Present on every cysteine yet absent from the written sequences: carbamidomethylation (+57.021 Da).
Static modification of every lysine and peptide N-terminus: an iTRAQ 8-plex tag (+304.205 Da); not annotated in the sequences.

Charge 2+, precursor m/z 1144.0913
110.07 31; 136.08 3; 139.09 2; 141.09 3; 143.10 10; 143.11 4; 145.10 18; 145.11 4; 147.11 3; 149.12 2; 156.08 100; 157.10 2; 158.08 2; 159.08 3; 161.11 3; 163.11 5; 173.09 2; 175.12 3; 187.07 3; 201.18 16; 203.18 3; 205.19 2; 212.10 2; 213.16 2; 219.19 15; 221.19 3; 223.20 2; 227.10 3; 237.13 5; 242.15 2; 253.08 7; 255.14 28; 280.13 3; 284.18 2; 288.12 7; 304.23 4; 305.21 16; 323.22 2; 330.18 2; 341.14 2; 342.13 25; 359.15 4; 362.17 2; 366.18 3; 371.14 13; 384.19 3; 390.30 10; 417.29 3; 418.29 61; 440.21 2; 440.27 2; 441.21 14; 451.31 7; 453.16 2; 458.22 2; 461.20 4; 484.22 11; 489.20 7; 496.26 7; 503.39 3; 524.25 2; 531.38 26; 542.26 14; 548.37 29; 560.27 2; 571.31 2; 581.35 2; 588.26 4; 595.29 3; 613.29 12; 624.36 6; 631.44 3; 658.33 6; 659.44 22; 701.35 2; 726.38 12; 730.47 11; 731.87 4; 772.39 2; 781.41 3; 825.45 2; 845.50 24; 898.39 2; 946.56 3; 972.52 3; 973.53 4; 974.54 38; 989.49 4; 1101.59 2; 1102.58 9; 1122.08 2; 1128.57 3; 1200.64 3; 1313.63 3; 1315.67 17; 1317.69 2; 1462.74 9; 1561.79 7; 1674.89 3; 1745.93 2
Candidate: ILQADEPEDFVLATGEVH
ID confidence: high, 99%
Formula: C95[13C]7H159N24[15N]O34 | Theoretical neutral mass: 2286.1686 Da | Precursor mass error: -0.3 ppm | Bonds covered: 16 of 17 | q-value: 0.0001 | Protein match: GDP-mannose 4,6-dehydratase (C7M84_015328, A0A3R7M410) | Order not shown by the fragments: P7-E8
Matched peaks: immonium H 110.07, y1 156.08, internal-TG 159.08, internal-AT 173.09, internal-AD 187.07, internal-VL 213.16, internal-EP 227.10, y2-H2O 237.13, internal-LQ 242.15, y2 255.14, internal-TGE 288.12, tag ion 305.21, internal-DEP 342.13, internal-ATGE 359.15, internal-DFV 362.17, y3-H2O 366.18, y3 384.19, a1 390.30, b1 418.29, y4 441.21, internal-PEDF 489.20, a2 503.39, y5-H2O 524.25, b2 531.38, y5 542.26, internal-PEDFV 588.26, y6-H2O 595.29, y6 613.29, a3 631.44, b3 659.44, internal-PEDFVL 701.35, y7 726.38, b4 730.47, y8 825.45, b5 845.50, y9 972.52, b6 974.54, b8 1200.64, y12 1313.63, b9 1315.67, b10 1462.74, b11 1561.79, b12 1674.89, b13 1745.93

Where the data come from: The biological material was derived from Penaeus vannamei. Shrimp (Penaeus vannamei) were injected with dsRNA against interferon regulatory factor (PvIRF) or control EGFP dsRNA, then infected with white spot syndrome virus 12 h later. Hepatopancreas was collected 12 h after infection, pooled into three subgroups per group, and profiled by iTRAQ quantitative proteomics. Sample conditions: material: hepatopancreas; treatment: white spot syndrome virus infection; time: 12 h post infection. Protease for the digest: trypsin. The mass spectrometer was Q Exactive HF.